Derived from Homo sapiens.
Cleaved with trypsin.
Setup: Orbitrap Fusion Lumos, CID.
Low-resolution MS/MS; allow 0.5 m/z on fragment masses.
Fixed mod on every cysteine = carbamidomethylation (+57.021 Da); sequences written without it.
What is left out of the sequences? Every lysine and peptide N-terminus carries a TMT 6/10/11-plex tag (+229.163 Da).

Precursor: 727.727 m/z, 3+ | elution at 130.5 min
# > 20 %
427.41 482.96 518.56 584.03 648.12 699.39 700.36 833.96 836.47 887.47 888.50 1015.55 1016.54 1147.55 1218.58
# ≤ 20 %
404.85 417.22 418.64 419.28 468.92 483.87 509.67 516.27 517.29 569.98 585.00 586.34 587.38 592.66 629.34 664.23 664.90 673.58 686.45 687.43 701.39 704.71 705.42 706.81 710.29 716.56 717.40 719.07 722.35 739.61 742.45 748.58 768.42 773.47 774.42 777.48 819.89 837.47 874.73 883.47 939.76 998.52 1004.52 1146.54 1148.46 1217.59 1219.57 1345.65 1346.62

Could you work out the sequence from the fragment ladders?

From precursor m/z 727.727 and charge 3+, the neutral mass comes to 2180.159 Da.

y ladder, read from the C-terminal end, beginning with water plus a proton (19.018):
y 417.22: +398.20 = an unresolved gap
y 516.27: +99.05 = V
y 629.34: +113.07 = L/I
y 686.45: +57.11 = G
y 773.47: +87.02 = S
y 887.47: +114.00 = N
y 1015.55: +128.08 = Q
y 1146.54: +130.99 = M
y 1217.59: +71.05 = A
y 1345.65: +128.06 = Q
Step from the last y ion to MH+: 835.52 = an unresolved gap

b-ion ladder, read starting at the N-terminus, from a single proton (1.007):
b 586.34: +585.33 = an unresolved gap
b 699.39: +113.05 = L/I
b 836.47: +137.08 = H

These singly charged ions give only part of the sequence: [585.33 Da]LHQAMQNSGLV[398.20 Da]. L is written for L/I.

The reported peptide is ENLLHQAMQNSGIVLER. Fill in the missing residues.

(+229.16)-ENL accounts for the 585.33 gap (calc. 585.333).
LER accounts for the 398.20 gap (calc. 398.228).
Calculated mass 2180.157 Da; observed 2180.159 Da.

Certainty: very high, 99%
Ions assigned: {"y_3": 417.22, "b_5 2+": 418.64, "b_6 2+": 482.96, "y_4": 516.27, "b_7 2+": 518.56, "b_8 2+": 584.03, "b_3": 586.34, "b_3 isotope": 587.38, "y_5": 629.34, "b_9 2+": 648.12, "y_12 2+": 673.58, "y_6": 686.45, "b_4": 699.39, "b_4 isotope": 700.36, "b_11 2+": 748.58, "y_7": 773.47, "b_5": 836.47, "y_8": 887.47, "b_15 2+": 939.76, "y_9-NH3": 998.52, "b_16 2+": 1004.52, "y_9": 1015.55, "y_10": 1146.54, "y_11": 1217.59, "y_12": 1345.65}